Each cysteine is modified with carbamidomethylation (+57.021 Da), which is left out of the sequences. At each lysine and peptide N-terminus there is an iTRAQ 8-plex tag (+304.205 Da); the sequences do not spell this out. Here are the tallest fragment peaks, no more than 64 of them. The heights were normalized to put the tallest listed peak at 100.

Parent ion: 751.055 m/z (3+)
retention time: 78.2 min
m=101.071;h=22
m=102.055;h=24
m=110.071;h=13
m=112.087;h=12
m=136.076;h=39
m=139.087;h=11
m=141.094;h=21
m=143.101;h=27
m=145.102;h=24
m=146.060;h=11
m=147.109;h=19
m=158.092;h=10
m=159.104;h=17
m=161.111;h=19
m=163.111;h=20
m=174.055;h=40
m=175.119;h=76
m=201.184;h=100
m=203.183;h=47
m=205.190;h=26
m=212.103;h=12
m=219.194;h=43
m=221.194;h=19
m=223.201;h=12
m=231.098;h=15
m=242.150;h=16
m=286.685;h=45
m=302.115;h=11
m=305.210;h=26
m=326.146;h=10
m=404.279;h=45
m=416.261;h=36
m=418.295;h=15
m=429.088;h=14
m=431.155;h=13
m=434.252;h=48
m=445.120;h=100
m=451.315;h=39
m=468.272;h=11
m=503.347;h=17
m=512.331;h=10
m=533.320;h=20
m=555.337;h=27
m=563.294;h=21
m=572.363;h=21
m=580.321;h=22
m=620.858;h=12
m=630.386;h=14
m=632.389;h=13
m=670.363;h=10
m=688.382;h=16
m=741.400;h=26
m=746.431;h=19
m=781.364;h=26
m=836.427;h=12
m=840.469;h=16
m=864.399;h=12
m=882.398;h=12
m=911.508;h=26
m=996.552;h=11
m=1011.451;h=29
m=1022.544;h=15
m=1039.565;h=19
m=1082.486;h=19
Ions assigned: 175.119 (y1), 434.252 (b1), 286.685 (y4 2+), 416.261 (y3), 1011.451 (b5), 555.337 (y4-NH3), 741.400 (y6-NH3), 781.364 (b3), 911.508 (y8-NH3), 305.210 (tag ion), 102.055 (E immonium), 101.071 (Q immonium), 572.363 (y4), 563.294 (b2), 1082.486 (b6), 1039.565 (y9-NH3), 242.150 (int AVA), 840.469 (y7-NH3), 882.398 (b4), 112.087 (R-NH3 immonium), 836.427 (y14-NH3 2+), 864.399 (b4-H2O), 620.858 (y11 2+), 158.092 (y1-NH3), 670.363 (y5-NH3)
ID: EEW[+31.9898]TEAIQAVADRLQR
Estimated probability: 90%
Explained intensity: 39%; Backbone bonds with an ion: 9 of 15; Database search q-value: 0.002; Measured neutral mass: 2250.143 Da

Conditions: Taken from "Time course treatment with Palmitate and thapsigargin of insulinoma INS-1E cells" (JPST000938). Species sampled: Rattus rattus. Conditions of this sample: material: INS-1E insulinoma cells; strain: INS-1E. The digesting enzyme was trypsin. Instrument used: LTQ Orbitrap Velos. Fragmentation used: HCD.